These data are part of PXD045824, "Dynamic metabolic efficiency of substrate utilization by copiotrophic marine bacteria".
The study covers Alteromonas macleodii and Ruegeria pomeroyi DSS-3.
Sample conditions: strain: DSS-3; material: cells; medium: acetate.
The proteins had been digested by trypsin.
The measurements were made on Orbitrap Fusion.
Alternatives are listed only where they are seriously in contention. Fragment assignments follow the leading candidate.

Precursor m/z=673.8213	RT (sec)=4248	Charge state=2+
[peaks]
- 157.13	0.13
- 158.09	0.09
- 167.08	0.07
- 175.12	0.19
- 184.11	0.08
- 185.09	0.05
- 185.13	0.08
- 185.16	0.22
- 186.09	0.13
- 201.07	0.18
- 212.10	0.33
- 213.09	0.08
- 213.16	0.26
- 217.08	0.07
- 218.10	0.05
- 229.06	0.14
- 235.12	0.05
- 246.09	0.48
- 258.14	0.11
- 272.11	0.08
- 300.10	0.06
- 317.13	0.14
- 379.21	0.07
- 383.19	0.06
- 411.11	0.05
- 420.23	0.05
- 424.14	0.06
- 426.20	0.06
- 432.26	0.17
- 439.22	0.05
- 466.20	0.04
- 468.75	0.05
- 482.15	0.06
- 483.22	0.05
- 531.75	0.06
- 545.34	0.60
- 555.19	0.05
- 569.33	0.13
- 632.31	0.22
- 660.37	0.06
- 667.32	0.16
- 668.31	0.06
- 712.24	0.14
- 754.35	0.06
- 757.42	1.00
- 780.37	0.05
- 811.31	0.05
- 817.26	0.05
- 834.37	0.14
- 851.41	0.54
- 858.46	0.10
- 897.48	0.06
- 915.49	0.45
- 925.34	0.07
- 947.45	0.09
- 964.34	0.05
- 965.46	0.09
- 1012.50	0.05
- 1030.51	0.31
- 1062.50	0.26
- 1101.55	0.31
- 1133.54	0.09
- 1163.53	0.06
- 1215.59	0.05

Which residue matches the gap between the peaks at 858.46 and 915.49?
Here the gap is 57.03, a match for glycine (G) with its residue mass of 57.02.

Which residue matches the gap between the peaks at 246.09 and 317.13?
Gap: 71.04 | Match: alanine (A) | Residue mass: 71.04

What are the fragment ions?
{"y1": 175.12, "y4": 432.26, "y5": 545.34, "y6": 660.37, "y7": 757.42, "y7++": 379.21, "y8": 858.46, "y9": 915.49, "y10": 1030.51, "y11": 1101.55, "y12": 1215.59, "b2": 246.09, "b3": 317.13, "y1-NH3": 158.09, "y9-H2O": 897.48, "y10-H2O": 1012.50, "b2-NH3": 229.06, "b3-NH3": 300.10, "a2": 218.10, "int PD-CO": 185.09, "int NA": 186.09, "int PD": 213.09, "int IGS": 258.14, "int PDIG": 383.19}

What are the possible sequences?
MNADGTPDIGSIR
Posterior probability: 0.99
Looks chimeric with: ALSELSDPDMAAK (2+, m/z 674.32): b2 185.13, y4 420.23, y6 632.31, y8 834.37, y9 947.45, y11 1163.53